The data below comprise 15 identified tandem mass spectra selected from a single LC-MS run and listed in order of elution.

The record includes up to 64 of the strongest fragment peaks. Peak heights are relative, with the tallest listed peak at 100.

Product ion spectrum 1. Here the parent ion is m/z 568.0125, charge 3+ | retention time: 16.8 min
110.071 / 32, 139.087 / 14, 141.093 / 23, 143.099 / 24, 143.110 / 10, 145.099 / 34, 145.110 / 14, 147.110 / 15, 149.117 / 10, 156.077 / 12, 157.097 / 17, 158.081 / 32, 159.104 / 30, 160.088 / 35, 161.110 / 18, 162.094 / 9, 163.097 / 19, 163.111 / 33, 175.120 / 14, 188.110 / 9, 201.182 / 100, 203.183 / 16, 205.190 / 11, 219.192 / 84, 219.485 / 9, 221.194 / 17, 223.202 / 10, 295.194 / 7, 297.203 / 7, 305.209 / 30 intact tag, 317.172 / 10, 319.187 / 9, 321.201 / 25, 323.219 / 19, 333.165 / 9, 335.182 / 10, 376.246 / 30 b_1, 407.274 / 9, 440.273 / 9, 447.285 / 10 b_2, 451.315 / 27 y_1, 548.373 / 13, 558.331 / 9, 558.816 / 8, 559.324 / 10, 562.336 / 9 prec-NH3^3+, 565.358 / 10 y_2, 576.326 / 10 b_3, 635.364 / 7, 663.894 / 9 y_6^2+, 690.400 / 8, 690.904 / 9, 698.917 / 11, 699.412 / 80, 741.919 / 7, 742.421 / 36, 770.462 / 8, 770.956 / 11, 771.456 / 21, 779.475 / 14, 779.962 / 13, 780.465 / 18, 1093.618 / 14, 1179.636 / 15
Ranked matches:
#1 (itraq8)-AAEK(itraq8)ENK(itraq8), 90%
Formula: C53[13C]21H128N19[15N]3O22; Calculated monoisotopic mass: 1701.0189 Da

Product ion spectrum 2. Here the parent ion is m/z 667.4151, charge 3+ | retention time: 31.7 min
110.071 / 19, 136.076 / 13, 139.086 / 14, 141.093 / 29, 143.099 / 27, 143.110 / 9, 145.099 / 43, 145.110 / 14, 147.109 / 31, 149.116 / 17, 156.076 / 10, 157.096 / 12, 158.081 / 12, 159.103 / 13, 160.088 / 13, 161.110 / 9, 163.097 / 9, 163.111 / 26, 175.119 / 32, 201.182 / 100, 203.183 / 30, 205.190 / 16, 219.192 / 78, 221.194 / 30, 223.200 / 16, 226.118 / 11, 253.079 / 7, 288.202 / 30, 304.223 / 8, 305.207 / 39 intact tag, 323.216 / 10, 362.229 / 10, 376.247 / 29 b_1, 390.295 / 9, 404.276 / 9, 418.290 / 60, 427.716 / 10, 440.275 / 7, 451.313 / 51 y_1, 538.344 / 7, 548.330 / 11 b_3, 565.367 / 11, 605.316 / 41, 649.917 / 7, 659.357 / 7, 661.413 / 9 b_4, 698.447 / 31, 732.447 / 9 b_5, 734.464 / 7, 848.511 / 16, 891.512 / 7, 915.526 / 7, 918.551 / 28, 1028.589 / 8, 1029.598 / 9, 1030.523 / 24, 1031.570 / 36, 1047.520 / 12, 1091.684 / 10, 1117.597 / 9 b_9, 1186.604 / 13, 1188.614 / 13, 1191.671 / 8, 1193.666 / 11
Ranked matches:
#1 (itraq8)-ATALANAAEK(itraq8)K(itraq8), 90%
Formula: C67[13C]21H154N23[15N]3O25; Calculated monoisotopic mass: 1999.2194 Da

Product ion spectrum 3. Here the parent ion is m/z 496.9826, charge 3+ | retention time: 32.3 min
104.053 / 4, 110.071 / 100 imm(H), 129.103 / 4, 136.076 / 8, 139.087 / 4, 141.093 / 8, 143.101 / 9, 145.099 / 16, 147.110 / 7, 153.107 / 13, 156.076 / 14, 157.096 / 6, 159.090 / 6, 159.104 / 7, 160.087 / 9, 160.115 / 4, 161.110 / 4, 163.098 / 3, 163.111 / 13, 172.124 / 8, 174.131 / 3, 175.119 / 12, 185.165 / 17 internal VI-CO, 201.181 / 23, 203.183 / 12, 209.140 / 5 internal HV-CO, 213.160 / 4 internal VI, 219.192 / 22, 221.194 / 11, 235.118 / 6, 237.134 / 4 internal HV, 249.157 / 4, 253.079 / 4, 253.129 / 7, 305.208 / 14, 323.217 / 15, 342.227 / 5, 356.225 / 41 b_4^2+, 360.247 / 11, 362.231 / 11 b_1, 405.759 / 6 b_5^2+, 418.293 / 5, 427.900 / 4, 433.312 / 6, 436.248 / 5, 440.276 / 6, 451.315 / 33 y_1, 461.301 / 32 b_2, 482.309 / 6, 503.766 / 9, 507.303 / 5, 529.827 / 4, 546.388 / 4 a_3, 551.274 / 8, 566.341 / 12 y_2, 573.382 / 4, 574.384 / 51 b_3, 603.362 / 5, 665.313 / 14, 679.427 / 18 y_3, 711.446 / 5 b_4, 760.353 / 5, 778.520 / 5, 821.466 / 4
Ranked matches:
#1 (itraq8)-GVIHVIDK(itraq8), 99%
Formula: C54[13C]14H117N17[15N]2O17; Calculated monoisotopic mass: 1487.9285 Da

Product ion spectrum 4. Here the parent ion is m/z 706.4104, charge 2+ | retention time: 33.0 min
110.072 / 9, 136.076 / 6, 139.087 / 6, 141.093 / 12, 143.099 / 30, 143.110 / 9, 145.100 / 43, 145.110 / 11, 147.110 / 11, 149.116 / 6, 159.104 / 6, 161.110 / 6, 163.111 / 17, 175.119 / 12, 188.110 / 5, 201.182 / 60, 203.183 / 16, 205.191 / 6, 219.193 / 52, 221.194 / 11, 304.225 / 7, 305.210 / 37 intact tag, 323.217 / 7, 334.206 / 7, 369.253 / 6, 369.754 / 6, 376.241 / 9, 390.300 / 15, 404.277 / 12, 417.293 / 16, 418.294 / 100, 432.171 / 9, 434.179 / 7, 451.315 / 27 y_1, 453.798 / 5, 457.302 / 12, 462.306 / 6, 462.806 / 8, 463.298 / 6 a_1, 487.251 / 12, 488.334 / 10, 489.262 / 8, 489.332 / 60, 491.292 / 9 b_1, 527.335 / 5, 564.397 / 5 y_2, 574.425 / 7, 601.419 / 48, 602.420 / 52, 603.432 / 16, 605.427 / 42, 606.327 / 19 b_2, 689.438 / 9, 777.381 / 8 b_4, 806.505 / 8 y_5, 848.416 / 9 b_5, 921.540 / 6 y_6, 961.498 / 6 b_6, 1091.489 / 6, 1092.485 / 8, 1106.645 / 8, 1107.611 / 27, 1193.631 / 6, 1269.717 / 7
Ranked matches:
#1 (itraq8)-WDGNALK(itraq8), 90%
Formula: C50[13C]14H102N16[15N]2O17; Calculated monoisotopic mass: 1410.8081 Da

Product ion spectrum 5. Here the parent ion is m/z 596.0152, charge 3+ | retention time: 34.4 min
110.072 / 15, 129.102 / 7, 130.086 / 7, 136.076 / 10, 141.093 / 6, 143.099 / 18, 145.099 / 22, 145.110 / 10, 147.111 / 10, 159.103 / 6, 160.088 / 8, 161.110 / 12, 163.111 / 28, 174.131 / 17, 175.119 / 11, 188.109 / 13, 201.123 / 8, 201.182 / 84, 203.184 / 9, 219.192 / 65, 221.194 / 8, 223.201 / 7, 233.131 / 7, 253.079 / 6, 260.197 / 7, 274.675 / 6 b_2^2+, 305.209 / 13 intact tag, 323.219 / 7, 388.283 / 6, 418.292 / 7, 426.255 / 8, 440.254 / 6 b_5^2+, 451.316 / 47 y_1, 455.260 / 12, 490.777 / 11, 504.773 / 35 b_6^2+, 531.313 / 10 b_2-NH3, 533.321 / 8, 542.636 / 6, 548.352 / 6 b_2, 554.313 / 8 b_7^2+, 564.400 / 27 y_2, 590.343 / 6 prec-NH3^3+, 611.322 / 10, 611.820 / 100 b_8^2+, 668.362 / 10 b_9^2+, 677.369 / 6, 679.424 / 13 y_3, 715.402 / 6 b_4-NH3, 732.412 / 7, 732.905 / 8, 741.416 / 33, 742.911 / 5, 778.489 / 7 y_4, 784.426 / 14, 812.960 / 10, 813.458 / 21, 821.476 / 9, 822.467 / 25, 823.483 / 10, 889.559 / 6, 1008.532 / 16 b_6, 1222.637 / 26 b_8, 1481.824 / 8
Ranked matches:
#1 (itraq8)-SRPSFEVDIK(itraq8), 99%
Formula: C66[13C]14H132N20[15N]2O23; Calculated monoisotopic mass: 1785.0246 Da

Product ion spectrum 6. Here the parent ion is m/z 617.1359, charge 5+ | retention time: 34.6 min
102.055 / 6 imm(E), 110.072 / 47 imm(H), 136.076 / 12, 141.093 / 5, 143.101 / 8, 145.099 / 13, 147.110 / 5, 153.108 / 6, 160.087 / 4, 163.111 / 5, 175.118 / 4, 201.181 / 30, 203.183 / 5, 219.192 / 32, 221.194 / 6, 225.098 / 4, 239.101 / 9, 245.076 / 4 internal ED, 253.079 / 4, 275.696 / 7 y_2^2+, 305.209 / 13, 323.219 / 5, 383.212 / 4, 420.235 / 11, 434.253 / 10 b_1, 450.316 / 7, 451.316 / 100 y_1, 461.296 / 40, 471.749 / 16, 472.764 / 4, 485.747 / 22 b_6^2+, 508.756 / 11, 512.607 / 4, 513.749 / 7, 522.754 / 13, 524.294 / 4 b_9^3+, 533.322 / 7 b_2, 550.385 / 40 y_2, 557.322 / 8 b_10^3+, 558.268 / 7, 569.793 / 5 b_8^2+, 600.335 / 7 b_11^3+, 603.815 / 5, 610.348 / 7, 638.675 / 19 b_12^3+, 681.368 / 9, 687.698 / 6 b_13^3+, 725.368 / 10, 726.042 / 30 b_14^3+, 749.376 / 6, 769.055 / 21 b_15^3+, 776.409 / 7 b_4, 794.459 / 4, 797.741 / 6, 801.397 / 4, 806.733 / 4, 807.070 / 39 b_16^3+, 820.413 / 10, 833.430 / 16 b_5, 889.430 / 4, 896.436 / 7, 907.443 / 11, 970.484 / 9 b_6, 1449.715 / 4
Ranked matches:
#1 (itraq8)-EVNEGHPAK(itraq8)VEDFDENLVK(itraq8), 99%
Formula: C115[13C]21H217N34[15N]3O43; Calculated monoisotopic mass: 3080.6547 Da

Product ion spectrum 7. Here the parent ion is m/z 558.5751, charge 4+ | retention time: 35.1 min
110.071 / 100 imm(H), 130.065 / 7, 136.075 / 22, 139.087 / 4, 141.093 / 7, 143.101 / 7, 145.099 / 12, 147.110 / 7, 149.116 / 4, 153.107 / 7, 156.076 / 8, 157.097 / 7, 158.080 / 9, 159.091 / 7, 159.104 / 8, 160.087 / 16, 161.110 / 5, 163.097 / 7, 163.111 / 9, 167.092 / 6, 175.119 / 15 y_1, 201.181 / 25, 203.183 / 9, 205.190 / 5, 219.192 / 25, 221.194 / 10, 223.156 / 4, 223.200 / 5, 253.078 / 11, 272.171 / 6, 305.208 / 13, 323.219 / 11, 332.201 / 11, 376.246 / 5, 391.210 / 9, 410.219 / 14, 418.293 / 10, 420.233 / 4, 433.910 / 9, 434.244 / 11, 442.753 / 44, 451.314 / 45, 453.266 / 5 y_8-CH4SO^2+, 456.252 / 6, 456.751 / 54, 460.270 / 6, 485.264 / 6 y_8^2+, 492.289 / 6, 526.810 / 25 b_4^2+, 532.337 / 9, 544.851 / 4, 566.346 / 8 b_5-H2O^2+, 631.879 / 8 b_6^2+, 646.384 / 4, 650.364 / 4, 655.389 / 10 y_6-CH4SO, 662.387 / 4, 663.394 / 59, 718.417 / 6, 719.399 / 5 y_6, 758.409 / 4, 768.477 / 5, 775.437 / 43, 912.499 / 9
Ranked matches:
#1 (itraq8)-EAK(itraq8)DPIHIM(ox)NIGIR, 90%
Formula: C84[13C]14H167N27[15N]2O27S; Calculated monoisotopic mass: 2230.2717 Da

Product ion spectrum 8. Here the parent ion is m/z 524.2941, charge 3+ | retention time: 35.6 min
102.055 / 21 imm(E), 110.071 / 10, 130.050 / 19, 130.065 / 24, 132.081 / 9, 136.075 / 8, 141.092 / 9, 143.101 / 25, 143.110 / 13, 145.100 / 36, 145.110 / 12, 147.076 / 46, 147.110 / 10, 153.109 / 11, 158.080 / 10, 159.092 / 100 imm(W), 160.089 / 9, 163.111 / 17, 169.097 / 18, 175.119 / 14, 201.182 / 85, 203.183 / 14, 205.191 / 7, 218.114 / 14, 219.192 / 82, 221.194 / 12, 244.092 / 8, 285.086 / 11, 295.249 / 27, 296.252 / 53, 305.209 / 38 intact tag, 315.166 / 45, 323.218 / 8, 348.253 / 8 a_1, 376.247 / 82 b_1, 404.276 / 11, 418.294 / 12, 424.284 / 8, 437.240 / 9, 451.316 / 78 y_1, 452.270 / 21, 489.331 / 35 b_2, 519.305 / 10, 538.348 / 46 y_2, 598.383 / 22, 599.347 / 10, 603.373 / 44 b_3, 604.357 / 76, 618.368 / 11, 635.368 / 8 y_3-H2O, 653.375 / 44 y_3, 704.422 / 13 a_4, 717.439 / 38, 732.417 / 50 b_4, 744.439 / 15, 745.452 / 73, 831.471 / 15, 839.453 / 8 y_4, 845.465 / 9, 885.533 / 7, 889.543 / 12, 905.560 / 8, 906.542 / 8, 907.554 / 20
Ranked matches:
#1 (itraq8)-ALNEWDSK(itraq8), 99%
Formula: C56[13C]14H111N17[15N]2O21; Calculated monoisotopic mass: 1569.8612 Da

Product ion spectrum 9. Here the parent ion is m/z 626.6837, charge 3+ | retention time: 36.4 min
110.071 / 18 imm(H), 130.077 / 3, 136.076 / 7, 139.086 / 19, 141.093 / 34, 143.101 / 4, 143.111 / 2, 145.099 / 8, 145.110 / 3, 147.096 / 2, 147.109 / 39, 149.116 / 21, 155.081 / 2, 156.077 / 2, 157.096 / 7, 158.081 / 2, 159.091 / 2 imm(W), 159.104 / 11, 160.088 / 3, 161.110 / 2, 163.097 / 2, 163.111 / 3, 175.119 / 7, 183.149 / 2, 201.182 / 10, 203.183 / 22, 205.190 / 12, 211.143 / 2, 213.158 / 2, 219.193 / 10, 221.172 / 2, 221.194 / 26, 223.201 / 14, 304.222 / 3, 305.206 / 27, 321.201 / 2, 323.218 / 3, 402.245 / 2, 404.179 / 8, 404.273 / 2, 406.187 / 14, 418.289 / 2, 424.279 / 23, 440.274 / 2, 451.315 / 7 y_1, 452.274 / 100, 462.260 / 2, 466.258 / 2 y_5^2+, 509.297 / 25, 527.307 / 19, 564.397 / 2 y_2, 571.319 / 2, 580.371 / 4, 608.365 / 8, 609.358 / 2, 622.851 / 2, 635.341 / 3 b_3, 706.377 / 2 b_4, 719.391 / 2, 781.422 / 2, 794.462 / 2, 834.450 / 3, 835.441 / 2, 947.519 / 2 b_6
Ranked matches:
#1 (itraq8)-SWGAQLHDDLK(itraq8), 90%
Formula: C70[13C]14H132N22[15N]2O24; Calculated monoisotopic mass: 1877.0257 Da

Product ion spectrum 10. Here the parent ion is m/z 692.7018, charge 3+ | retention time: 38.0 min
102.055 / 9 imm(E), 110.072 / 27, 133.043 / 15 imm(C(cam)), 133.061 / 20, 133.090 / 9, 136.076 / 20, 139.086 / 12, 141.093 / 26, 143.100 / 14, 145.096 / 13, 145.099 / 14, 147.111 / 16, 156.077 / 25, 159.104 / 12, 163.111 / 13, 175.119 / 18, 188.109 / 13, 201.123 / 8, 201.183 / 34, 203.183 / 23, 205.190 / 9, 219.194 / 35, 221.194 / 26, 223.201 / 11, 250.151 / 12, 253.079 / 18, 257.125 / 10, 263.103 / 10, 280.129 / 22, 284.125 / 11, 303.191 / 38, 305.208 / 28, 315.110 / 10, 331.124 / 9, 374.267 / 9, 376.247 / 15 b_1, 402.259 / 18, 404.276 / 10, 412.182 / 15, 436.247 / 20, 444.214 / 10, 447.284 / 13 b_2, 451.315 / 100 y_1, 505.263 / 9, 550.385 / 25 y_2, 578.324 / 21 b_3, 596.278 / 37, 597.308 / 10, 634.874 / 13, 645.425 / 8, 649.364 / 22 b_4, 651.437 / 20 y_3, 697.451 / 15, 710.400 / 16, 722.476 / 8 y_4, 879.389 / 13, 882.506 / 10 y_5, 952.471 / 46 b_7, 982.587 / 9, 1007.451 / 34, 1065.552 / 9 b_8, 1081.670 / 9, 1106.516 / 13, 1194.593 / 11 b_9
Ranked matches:
#1 (itraq8)-AAMATSDIEC(cam)ATVK(itraq8), 99%
Formula: C73[13C]14H150N22[15N]2O29S2; Calculated monoisotopic mass: 2075.0852 Da

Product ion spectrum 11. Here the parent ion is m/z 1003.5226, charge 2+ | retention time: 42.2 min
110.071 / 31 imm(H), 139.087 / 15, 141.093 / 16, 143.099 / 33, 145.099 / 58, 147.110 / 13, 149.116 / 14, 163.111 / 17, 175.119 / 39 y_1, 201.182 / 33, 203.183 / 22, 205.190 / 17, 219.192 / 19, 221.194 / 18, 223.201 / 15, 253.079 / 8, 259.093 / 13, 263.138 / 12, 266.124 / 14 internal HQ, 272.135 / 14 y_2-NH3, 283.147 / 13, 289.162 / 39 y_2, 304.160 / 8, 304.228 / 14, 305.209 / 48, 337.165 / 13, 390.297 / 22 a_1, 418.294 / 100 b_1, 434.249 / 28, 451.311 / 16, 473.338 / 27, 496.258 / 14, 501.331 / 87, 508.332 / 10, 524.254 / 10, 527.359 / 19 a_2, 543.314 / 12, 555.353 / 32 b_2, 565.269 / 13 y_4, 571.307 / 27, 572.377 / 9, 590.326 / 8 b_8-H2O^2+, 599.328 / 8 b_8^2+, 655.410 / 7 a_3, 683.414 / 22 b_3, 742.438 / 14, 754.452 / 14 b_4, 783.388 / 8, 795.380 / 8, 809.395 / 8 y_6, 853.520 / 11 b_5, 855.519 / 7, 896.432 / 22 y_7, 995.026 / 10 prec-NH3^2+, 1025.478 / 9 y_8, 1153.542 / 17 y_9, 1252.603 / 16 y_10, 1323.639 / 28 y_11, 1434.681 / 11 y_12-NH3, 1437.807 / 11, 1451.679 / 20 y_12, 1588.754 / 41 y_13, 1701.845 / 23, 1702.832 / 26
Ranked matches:
#1 (itraq8)-IHQAVQESMIFENR, 99%
Formula: C80[13C]7H140N25[15N]O26S; Calculated monoisotopic mass: 2005.0358 Da

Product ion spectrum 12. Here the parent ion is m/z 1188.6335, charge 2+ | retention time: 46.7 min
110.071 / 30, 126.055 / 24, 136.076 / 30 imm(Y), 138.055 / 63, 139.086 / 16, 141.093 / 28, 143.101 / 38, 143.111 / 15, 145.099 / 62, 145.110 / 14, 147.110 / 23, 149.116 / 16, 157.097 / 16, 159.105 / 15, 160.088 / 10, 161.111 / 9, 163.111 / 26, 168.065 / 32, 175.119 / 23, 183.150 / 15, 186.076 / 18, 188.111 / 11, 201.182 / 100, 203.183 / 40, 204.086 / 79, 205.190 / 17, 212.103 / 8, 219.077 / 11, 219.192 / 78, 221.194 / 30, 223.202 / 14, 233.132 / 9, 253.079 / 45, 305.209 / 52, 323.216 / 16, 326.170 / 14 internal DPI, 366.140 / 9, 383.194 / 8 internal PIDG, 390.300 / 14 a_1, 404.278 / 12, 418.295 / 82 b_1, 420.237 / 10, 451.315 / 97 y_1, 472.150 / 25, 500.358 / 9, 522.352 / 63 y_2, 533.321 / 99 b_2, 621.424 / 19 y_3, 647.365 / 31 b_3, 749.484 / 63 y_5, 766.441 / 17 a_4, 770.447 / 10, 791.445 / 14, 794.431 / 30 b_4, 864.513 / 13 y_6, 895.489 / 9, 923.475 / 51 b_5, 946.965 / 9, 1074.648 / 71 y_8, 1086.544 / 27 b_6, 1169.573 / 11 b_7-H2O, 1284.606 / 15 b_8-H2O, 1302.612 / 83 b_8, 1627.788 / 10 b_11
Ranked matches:
#1 (itraq8)-IDNFEYTDPIDGAVAK(itraq8), 99%
Formula: C93[13C]14H166N24[15N]2O34; Calculated monoisotopic mass: 2375.2470 Da

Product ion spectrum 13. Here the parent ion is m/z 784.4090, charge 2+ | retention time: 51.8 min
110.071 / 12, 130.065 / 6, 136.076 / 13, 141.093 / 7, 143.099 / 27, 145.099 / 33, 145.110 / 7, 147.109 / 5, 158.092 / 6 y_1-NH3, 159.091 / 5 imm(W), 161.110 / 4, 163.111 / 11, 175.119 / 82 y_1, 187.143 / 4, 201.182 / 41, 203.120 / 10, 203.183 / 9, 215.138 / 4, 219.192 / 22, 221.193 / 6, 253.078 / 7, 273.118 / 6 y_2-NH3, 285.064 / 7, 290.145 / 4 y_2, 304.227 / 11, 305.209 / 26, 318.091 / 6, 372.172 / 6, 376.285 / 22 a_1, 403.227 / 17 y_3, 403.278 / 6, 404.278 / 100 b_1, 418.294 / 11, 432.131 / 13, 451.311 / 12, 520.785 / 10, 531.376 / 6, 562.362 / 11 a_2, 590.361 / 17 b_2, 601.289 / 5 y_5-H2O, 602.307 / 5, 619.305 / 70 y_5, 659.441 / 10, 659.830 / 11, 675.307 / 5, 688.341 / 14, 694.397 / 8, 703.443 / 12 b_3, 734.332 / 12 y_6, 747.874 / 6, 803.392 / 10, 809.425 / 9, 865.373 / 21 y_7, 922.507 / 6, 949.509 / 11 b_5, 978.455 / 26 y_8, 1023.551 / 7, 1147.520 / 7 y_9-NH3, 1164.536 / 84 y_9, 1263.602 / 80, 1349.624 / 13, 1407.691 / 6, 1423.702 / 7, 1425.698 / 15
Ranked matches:
#1 (itraq8)-VWLMDSELDR, 99%
Formula: C62[13C]7H110N17[15N]O21S; Calculated monoisotopic mass: 1566.8019 Da

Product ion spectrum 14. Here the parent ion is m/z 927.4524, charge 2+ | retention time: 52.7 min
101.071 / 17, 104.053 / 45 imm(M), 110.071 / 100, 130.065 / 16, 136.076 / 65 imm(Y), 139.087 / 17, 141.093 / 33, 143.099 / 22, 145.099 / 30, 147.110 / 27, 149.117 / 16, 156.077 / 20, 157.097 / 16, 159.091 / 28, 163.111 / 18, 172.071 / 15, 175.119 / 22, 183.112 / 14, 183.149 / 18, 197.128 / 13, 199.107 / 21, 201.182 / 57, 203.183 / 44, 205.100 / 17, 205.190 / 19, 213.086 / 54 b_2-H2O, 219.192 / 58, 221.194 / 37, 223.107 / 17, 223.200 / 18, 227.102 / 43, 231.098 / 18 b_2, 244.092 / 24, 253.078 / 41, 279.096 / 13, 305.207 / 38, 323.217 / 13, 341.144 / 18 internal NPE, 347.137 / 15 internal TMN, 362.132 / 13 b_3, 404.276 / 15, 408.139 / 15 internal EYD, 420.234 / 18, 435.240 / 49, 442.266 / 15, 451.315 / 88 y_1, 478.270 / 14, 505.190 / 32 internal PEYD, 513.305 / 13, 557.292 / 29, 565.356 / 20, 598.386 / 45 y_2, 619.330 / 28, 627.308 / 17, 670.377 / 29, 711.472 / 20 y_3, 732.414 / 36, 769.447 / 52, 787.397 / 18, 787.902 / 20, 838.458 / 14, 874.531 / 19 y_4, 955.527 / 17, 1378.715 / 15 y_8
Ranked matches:
#1 (ac)-STMNPEYDYLFK(itraq8), 99%
Formula: C78[13C]7H124N17[15N]O26S; Calculated monoisotopic mass: 1852.8860 Da

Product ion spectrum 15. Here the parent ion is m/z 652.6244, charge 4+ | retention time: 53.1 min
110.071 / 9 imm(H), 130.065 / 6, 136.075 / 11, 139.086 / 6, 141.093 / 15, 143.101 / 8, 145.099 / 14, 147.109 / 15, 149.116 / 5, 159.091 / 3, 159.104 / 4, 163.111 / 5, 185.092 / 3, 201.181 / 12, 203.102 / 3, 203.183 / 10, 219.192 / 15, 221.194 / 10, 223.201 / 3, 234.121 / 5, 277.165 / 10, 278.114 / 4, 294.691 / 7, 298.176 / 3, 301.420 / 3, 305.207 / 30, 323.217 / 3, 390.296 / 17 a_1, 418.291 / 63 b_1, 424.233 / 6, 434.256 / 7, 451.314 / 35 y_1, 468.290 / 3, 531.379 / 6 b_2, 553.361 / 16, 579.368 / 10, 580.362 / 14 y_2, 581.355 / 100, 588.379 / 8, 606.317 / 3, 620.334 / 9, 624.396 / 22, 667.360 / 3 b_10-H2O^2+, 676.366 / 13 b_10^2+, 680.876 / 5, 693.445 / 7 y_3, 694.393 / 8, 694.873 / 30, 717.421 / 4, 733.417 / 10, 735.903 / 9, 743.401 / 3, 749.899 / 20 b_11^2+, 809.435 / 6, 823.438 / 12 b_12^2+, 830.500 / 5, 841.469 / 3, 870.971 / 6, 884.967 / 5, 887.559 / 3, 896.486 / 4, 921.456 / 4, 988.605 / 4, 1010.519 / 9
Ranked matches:
#1 (itraq8)-ILPHQQDTGGFFVAVLEK(itraq8), 90%
Formula: C107[13C]14H191N29[15N]2O32; Calculated monoisotopic mass: 2606.4682 Da

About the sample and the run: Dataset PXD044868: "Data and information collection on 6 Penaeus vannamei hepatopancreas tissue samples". The origin of the sample is Penaeus vannamei. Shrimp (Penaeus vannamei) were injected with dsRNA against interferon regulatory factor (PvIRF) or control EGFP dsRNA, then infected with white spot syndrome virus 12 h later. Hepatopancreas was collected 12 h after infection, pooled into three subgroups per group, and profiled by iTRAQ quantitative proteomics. The protein sample was treated with trypsin for digestion. The mass spectrometer used for acquisition was Q Exactive HF.